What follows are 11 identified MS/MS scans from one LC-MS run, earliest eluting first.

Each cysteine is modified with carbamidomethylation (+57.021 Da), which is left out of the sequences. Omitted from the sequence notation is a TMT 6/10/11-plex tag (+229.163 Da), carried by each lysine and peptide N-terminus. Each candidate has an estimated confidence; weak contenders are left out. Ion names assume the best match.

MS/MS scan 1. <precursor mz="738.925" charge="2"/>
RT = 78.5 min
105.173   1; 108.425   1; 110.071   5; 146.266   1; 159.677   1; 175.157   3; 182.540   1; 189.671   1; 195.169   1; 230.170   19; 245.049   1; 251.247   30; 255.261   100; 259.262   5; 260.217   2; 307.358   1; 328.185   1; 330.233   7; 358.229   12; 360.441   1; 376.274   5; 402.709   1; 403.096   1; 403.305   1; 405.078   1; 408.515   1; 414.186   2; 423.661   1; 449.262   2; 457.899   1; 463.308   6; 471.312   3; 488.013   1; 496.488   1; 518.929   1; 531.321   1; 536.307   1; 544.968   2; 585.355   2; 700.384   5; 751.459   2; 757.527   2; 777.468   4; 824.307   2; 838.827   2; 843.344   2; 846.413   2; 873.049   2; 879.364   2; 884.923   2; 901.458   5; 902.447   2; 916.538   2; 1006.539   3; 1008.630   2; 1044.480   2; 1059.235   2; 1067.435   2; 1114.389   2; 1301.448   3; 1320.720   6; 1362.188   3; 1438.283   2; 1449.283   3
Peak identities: intact tag = 230.170, b1 = 358.229, a1 = 330.233, y2 = 463.308, b6 = 901.458, y1 = 376.274, b4 = 700.384, y5 = 777.468, b2 = 471.312, y7 = 1006.539, b3 = 585.355
Peptide call: QLNDSNLSK
Chance of being right: 0.99
Calculated mass: 1475.8350 Da; Matched intensity: 24%; Neutral mass: 1475.835 Da; Stretches of unproven order: S5-N6

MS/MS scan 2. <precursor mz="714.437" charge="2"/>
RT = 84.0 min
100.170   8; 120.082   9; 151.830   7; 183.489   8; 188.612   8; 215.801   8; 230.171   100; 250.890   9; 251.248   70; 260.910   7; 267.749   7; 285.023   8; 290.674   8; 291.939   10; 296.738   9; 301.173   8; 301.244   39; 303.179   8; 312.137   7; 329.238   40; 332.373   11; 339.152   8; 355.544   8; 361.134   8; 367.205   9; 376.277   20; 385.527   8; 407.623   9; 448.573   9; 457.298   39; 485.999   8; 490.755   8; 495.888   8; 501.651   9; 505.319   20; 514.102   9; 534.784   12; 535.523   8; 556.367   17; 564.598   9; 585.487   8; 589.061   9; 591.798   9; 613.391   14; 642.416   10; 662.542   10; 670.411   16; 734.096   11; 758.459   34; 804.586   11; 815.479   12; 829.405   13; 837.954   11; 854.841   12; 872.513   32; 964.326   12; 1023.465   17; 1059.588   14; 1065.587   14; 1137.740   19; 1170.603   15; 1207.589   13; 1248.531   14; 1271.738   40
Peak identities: intact tag = 230.171, b1 = 329.238, a1 = 301.244, b2 = 457.298, y5 = 758.459, y7 = 872.513, y2 = 505.319, y1 = 376.277, b3 = 556.367, b5 = 670.411, b4 = 613.391, y6 = 815.479, a5 = 642.416
Peptide call: VQVGGPGVEK
Chance of being right: 0.99
Calculated mass: 1426.8550 Da; Matched intensity: 40%; Organism: Mytilus galloprovincialis; Neutral mass: 1426.859 Da; Stretches of unproven order: P6-V8

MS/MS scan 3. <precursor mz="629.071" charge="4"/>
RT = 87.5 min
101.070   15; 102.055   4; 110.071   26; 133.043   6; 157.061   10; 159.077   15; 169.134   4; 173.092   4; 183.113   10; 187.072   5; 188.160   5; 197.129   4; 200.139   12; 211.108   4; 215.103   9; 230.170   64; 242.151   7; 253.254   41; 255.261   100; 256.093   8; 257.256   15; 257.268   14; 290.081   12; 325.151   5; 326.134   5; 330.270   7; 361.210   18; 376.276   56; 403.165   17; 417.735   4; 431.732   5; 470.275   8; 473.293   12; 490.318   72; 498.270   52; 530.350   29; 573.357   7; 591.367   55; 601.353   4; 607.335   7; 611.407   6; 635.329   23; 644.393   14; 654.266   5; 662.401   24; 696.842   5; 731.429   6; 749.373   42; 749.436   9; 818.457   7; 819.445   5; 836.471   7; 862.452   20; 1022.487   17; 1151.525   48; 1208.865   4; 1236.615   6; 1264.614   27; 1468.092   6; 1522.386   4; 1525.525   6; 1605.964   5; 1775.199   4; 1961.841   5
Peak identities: y2 = 490.318, intact tag = 230.170, y1 = 376.276, y3 = 591.367, b2 = 498.270, b7 = 1151.525, b4 = 749.373, b8 = 1264.614, imm H = 110.071, y4 = 662.401, b3 = 635.329, b5 = 862.452, b1 = 361.210, int(LCE) = 403.165, b6 = 1022.487, int(AS) = 159.077, imm Q = 101.070, y4-H2O = 644.393, y2-NH3 = 473.293, int(CE) = 290.081, int(VD) = 215.103, y5 = 749.436, a2 = 470.275, y6-H2O = 818.457, a3 = 607.335, y3-H2O = 573.357, y6 = 836.471, int(LQ) = 242.151, a8 = 1236.615, imm C(cam) = 133.043, y5-H2O = 731.429, b5++ = 431.732, int(DA) = 187.072, b9++ = 696.842, y6-NH3 = 819.445, imm E = 102.055, int(AT) = 173.092
Peptide call: MHHNLCELQVDASSATNK
Chance of being right: 0.99
Calculated mass: 2512.2568 Da; Matched intensity: 69%; Organism: Mytilus galloprovincialis; Neutral mass: 2512.255 Da; Stretches of unproven order: V10-A12

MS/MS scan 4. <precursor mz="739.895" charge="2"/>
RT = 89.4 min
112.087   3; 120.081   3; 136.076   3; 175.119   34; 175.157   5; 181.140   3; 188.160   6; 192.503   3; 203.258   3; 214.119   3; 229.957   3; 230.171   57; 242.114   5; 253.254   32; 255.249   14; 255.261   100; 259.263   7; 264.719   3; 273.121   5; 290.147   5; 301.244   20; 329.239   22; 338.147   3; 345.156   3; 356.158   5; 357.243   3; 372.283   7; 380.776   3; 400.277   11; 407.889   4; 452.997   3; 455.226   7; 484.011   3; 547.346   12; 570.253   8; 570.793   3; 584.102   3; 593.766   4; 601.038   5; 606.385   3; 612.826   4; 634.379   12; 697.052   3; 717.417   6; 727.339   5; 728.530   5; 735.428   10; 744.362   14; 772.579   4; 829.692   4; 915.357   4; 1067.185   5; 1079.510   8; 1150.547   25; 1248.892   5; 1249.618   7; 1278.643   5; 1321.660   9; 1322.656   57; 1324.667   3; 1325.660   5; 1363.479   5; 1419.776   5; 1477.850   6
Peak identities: intact tag = 230.171, y1 = 175.119, y11 = 1150.547, b1 = 329.239, a1 = 301.244, y7 = 744.362, b3 = 547.346, b4 = 634.379, b2 = 400.277, b5 = 735.428, y10 = 1079.510, int(PGSNVD) = 570.253, int(PGSNV) = 455.226, a2 = 372.283, b5-H2O = 717.417, int(PGSN) = 356.158, y2 = 290.147, y7-NH3 = 727.339, y2-NH3 = 273.121, int(PGS) = 242.114, a4 = 606.385, imm R-NH3 = 112.087, imm F = 120.081
Peptide call: VAFSTPGSNVDR
Chance of being right: 0.99
Calculated mass: 1477.7728 Da; Matched intensity: 45%; Organism: Mytilus galloprovincialis; Neutral mass: 1477.775 Da; Stretches of unproven order: P6-V10

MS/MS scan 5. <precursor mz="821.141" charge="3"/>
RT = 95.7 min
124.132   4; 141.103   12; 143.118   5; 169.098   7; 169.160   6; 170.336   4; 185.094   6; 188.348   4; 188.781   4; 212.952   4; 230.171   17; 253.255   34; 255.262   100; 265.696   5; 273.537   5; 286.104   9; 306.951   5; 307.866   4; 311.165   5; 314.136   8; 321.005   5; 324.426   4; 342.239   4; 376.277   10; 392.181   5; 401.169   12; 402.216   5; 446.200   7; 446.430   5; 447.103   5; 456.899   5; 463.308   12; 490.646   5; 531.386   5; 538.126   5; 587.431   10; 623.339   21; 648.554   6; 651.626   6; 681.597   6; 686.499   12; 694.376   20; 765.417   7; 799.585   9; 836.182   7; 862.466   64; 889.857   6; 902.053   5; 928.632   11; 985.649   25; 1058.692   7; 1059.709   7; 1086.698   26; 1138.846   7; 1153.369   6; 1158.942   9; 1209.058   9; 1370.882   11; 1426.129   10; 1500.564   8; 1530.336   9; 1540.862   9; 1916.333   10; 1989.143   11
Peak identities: y6 = 862.466, b6 = 1086.698, b5 = 985.649, y3 = 623.339, y4 = 694.376, intact tag = 230.171, y2 = 463.308, b2 = 686.499, int(PSES) = 401.169, b4 = 928.632, b1 = 587.431, y1 = 376.277, b3 = 799.585, int(PSE) = 314.136, y5 = 765.417
Peptide call: KVIEGTPSESLPAACSK
Chance of being right: 0.99
Calculated mass: 2460.3866 Da; Matched intensity: 38%; Neutral mass: 2460.401 Da; Stretches of unproven order: P7-L11

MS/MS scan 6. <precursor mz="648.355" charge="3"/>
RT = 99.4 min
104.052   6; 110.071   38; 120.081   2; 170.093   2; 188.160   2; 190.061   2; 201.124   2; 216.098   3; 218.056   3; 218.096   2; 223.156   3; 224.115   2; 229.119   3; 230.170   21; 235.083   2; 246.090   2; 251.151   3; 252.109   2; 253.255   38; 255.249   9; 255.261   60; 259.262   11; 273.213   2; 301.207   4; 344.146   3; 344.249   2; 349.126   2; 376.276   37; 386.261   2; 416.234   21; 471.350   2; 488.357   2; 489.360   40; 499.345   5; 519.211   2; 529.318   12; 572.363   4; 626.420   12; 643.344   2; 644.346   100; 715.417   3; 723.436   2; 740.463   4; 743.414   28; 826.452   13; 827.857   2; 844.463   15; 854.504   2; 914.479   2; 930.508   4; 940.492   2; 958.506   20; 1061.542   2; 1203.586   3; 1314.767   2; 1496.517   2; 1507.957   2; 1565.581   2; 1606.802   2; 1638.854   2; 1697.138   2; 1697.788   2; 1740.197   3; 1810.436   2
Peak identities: b4 = 644.346, y2 = 489.360, imm H = 110.071, y1 = 376.276, b5 = 743.414, b2 = 416.234, intact tag = 230.170, b7 = 958.506, b6 = 844.463, b6-H2O = 826.452, b3 = 529.318, y3 = 626.420, imm M = 104.052, b1 = 301.207, y4 = 740.463, a7 = 930.508, int(HL-CO) = 223.156, int(DLD) = 344.146, b9 = 1203.586, a5 = 715.417, int(TN) = 216.098, int(DL) = 229.119, int(HL) = 251.151, b7-H2O = 940.492, int(NH) = 252.109, int(VT) = 201.124, y4-NH3 = 723.436, int(NH-CO) = 224.115, y5 = 854.504, y2-H2O = 471.350, int(NM-CO) = 218.096, int(NM) = 246.090, a1 = 273.213
Peptide call: ADLDVTNMNNHLK
Chance of being right: 0.99
Calculated mass: 1942.0348 Da; Matched intensity: 70%; Neutral mass: 1942.043 Da; Stretches of unproven order: none

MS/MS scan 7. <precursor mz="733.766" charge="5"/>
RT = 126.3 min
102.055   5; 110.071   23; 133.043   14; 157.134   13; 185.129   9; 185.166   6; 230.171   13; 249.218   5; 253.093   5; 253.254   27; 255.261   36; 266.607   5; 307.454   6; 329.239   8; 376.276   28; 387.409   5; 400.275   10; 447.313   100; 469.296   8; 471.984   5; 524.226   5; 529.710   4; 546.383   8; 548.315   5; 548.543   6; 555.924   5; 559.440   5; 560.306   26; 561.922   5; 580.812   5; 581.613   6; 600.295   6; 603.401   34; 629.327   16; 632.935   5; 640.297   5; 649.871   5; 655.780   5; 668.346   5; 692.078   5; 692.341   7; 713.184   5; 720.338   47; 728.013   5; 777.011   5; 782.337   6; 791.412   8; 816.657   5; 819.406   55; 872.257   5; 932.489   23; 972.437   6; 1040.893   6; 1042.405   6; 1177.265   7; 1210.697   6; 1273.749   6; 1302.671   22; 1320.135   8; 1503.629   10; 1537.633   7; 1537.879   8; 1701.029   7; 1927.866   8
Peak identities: y2 = 447.313, b5 = 819.406, b4 = 720.338, y4 = 603.401, y1 = 376.276, b3 = 560.306, b6 = 932.489, imm H = 110.071, b10 = 1302.671, imm C(cam) = 133.043, intact tag = 230.171, int(IA-CO) = 157.134, b2 = 400.275, int(IA) = 185.129, b1 = 329.239, y3 = 546.383, a5 = 791.412, a4 = 692.341, b16+++ = 668.346, imm E = 102.055, int(HD) = 253.093
Peptide call: VACCVIALADPTHDHLHSFNSDDQEGVAK
Chance of being right: 0.90
Calculated mass: 3663.7816 Da; Matched intensity: 60%; Neutral mass: 3663.794 Da; Stretches of unproven order: A7-D10, P11-L16, H17-E25

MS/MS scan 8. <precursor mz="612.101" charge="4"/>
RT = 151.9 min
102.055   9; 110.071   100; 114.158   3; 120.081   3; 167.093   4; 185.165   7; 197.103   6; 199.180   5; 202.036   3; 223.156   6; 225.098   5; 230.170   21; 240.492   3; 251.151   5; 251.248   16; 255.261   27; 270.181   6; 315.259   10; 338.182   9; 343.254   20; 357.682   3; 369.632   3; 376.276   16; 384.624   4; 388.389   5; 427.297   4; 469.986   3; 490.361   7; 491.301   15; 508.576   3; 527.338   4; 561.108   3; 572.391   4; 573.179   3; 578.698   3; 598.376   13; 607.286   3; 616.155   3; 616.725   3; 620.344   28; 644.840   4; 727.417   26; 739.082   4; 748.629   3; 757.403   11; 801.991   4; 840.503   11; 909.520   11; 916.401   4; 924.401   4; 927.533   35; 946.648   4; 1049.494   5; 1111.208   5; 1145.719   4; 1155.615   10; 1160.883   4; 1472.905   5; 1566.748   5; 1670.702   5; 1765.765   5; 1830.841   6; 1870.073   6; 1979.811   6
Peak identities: imm H = 110.071, b7 = 927.533, y3 = 620.344, b5 = 727.417, intact tag = 230.170, b1 = 343.254, y1 = 376.276, y2 = 491.301, b4 = 598.376, y4 = 757.403, b7-H2O = 909.520, b6 = 840.503, y8 = 1155.615, a1 = 315.259, imm E = 102.055, int(LSH) = 338.182, int(HL-CO) = 223.156, int(IVG) = 270.181, int(SH-CO) = 197.103, int(SH) = 225.098, int(HL) = 251.151, b3 = 527.338
Peptide call: IPSAELSHLIVGLEHEDK
Chance of being right: 0.99
Calculated mass: 2444.3681 Da; Matched intensity: 65%; Organism: Mytilus galloprovincialis; Neutral mass: 2444.375 Da; Stretches of unproven order: P2-S3, H8-I10, V11-E14

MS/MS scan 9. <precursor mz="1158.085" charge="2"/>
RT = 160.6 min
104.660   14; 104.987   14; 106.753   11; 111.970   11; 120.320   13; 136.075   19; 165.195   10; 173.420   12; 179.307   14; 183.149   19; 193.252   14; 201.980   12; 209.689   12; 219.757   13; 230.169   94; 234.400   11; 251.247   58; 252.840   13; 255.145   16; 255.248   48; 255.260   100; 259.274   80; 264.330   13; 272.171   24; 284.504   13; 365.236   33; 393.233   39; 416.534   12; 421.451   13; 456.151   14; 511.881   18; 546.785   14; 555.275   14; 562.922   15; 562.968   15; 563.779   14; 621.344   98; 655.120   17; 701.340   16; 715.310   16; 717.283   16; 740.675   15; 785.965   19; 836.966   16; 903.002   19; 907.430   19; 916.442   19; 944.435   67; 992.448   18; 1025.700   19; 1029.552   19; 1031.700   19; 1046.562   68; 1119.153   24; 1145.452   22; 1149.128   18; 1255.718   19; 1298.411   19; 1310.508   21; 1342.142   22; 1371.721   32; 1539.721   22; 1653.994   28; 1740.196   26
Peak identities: b3 = 621.344, intact tag = 230.169, y9 = 1046.562, b5 = 944.435, b1 = 393.233, a1 = 365.236, y12 = 1371.721, y2 = 272.171, imm Y = 136.075, a5 = 916.442, y2-NH3 = 255.145, int(PIDTQ) = 555.275
Peptide call: YIDYCPIDTQTSLMLPR
Chance of being right: 0.90
Calculated mass: 2314.1540 Da; Matched intensity: 33%; Organism: Mytilus galloprovincialis; Neutral mass: 2314.155 Da; Stretches of unproven order: I2-D3, Y4-C5, P6-D8, T9-L15, P16-R17

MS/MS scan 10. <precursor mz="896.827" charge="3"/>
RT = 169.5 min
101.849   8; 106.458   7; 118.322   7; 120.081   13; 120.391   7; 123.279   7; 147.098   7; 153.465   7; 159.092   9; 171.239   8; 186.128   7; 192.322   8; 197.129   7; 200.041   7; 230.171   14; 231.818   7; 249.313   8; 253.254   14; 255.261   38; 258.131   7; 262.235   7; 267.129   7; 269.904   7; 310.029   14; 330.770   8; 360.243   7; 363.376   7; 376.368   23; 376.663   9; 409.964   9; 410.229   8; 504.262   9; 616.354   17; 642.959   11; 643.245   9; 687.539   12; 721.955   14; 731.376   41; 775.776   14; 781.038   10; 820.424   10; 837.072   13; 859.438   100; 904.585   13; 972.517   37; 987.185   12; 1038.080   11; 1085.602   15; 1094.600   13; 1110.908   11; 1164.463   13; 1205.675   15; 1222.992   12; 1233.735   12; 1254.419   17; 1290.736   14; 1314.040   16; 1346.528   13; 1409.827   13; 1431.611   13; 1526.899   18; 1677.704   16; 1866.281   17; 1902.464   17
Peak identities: b6 = 859.438, b5 = 731.376, b7 = 972.517, b4 = 616.354, b8 = 1085.602, intact tag = 230.171, y10 = 1290.736, y8 = 1094.600
Peptide call: GSLEDQIIQANPVLEAYGNAK
Chance of being right: 0.90
Calculated mass: 2687.4536 Da; Matched intensity: 28%; Neutral mass: 2687.459 Da; Stretches of unproven order: G1-E4, Q9-N11, P12-V13, L14-K21

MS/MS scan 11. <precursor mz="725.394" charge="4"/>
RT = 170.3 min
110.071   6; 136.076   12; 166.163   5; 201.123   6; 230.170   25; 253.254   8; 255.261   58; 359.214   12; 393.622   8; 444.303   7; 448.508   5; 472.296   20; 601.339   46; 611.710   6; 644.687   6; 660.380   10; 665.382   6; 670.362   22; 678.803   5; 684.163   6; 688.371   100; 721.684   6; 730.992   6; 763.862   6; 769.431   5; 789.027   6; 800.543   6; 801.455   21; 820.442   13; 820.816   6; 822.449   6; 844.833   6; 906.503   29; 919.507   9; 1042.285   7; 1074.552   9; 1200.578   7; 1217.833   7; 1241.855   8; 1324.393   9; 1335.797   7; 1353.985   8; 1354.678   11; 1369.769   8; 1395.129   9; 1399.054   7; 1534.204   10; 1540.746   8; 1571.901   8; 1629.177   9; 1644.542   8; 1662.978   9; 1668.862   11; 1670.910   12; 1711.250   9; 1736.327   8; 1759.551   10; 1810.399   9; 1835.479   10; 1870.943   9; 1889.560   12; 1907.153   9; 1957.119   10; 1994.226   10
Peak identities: b4 = 688.371, b3 = 601.339, y7 = 906.503, intact tag = 230.170, b4-H2O = 670.362, b5 = 801.455, b2 = 472.296, int(PSDKY) = 820.442, imm Y = 136.076, b1 = 359.214, a4 = 660.380, b8 = 1074.552, int(PSDKYV) = 919.507, a2 = 444.303
Peptide call: ELESIASDPSDKYVLEVLNYR
Chance of being right: 0.90
Calculated mass: 2897.5428 Da; Matched intensity: 43%; Organism: Mytilus galloprovincialis; Neutral mass: 2897.547 Da; Stretches of unproven order: A6-D8, P9-V14, L15-R21

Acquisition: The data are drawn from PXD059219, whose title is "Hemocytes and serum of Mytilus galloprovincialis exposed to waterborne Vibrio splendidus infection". Sampled organism(s): Mytilus galloprovincialis. The protease here was trypsin. Acquired on LTQ Orbitrap Elite.